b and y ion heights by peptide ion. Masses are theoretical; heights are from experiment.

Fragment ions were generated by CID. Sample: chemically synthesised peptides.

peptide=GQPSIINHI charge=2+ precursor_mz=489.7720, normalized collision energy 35
186.087 19 b2
269.161 1 y2
283.140 1 b3
305.190 1 y5 2+
370.172 1 b4
383.204 2 y3
397.232 100 y7 2+
424.225 7 b8 2+
461.261 4 y8 2+
483.256 3 b5
496.288 3 y4
596.340 1 b6
609.372 2 y5
696.404 1 y6
710.383 1 b7
793.457 69 y7
847.442 1 b8
921.515 1 y8

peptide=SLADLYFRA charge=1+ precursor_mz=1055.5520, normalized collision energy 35
387.187 2 b4
393.224 1 y3
500.271 1 b5
556.288 3 y4
663.335 2 b6
669.372 100 y5
784.399 4 y6
810.403 1 b7
855.436 1 y7
966.504 15 b8
968.520 1 y8

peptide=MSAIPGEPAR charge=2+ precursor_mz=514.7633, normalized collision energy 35
175.119 1 y1
219.080 1 b2
246.156 1 y2
290.117 10 b3
313.666 2 y6 2+
343.209 1 y3
370.208 1 y7 2+
403.201 44 b4
405.727 1 y8 2+
449.243 1 y9 2+
472.251 1 y4
500.254 1 b5
529.273 1 y5
557.275 1 b6
626.326 100 y6
686.318 1 b7
739.410 2 y7
810.447 3 y8
854.408 1 b9
897.479 1 y9

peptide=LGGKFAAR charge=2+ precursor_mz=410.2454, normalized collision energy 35
171.113 5 b2
175.119 11 y1
228.134 3 b3
246.156 5 y2
252.152 1 b5 2+
287.671 3 b6 2+
296.682 9 y5 2+
317.193 26 y3
323.190 1 b7 2+
325.193 39 y6 2+
353.703 100 y7 2+
356.229 10 b4
464.262 87 y4
503.298 7 b5
574.335 4 b6
592.357 6 y5
645.372 7 b7
649.378 11 y6
706.399 12 y7

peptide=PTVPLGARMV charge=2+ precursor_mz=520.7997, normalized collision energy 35
199.108 5 b2
249.127 1 y2
267.147 1 y5 2+
298.176 11 b3
323.689 1 y6 2+
372.215 8 y7 2+
395.229 1 b4
396.740 1 b8 2+
405.228 1 y3
421.749 12 y8 2+
462.260 6 b9 2+
472.273 1 y9 2+
476.265 2 y4
508.313 2 b5
533.286 6 y5
565.334 1 b6
636.372 1 b7
646.370 3 y6
743.423 100 y7
792.473 1 b8
842.492 9 y8
923.513 1 b9
943.539 2 y9